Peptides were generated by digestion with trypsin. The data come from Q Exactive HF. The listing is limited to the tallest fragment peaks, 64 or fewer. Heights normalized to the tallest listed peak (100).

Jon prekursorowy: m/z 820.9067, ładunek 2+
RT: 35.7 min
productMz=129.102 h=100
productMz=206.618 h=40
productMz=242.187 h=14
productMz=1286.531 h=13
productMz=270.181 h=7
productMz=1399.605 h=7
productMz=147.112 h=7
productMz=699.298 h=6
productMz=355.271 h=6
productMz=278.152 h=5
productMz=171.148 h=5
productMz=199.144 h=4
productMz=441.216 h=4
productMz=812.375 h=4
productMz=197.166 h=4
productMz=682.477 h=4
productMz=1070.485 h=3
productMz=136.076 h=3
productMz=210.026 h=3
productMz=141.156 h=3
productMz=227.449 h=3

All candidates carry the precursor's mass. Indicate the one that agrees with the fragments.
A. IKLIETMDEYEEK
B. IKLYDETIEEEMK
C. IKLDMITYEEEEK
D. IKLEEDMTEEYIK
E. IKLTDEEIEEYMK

Answer: E

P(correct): 99%
Peak annotations:
y1-H2O 129.102
imm. Y 136.076
y1 147.112
b2 242.187
y2 278.152
b3 355.271
y3 441.216
y5 699.298
y6 812.375
y8 1070.485
y10 1286.531
y11 1399.605